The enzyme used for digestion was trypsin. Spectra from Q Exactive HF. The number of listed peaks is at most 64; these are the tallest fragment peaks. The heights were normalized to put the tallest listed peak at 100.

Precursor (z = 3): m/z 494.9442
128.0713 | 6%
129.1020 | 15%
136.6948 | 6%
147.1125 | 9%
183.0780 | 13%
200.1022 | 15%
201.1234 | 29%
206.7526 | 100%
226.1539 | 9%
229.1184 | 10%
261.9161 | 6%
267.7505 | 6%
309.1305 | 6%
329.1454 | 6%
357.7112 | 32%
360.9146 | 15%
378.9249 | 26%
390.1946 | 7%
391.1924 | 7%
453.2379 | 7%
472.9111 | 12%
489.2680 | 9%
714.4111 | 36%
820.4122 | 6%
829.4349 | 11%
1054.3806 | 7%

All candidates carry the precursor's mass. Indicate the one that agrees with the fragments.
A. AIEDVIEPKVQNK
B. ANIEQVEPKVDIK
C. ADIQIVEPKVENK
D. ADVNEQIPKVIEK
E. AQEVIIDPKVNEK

E. Matched b and y ions: 1 for A, 1 for B, 5 for C, 1 for D and 8 for E.

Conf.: firm, 99%
Identified fragments: 129.10 = y1-18, 147.11 = y1, 183.08 = b2-17, 200.10 = b2, 329.15 = b3, 357.71 = y6(2+), 390.19 = y3, 489.27 = y4, 714.41 = y6, 829.43 = y7